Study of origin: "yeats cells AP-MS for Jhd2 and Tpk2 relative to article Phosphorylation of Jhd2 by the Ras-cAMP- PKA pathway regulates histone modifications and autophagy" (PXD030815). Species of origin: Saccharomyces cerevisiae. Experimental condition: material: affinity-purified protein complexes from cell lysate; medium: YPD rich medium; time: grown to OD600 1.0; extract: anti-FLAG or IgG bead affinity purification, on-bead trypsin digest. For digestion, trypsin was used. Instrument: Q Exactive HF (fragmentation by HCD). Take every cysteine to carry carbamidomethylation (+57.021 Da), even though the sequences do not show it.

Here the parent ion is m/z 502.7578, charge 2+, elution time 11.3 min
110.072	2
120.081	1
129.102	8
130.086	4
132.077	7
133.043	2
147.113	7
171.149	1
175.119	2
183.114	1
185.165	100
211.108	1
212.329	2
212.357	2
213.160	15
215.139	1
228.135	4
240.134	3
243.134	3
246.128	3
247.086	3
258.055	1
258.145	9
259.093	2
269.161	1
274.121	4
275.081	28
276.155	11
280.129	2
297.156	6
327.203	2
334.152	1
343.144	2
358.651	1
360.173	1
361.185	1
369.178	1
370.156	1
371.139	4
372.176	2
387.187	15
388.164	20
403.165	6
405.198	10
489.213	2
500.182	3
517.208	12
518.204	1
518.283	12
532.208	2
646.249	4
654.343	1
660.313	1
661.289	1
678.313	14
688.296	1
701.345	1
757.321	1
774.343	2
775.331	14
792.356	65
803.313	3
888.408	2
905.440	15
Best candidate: VINCLEEK
Reliability: 99%
Monoisotopic mass: 1003.5008 Da; Explained intensity: 86%; Cleavages seen: 7 of 7; Protein match: cAMP-dependent protein kinase regulatory subunit (BCY1, P07278); Protein's organism: Saccharomyces cerevisiae; Observed mass: 1003.501 Da; Specificity: one end was not made by the enzyme
Marked peaks: 129.102 (y1-H2O+), 130.086 (y1-NH3+), 133.043 (imm C(cam)), 147.113 (y1+), 185.165 (a2+), 213.160 (b2+), 215.139 (internal LE-CO), 228.135 (internal IN), 243.134 (internal LE), 246.128 (internal CL-CO), 247.086 (internal NC-CO), 258.145 (y2-H2O+), 259.093 (internal EE), 274.121 (internal CL), 275.081 (internal NC), 276.155 (y2+), 327.203 (b3+), 372.176 (internal LEE), 387.187 (y3-H2O+), 388.164 (internal INC), 403.165 (internal CLE), 405.198 (y3+), 517.208 (internal NCLE), 518.283 (y4+), 532.208 (internal CLEE), 661.289 (y5-NH3+), 678.313 (y5+), 774.343 (y6-H2O+), 775.331 (y6-NH3+), 792.356 (y6+), 888.408 (y7-NH3+), 905.440 (y7+)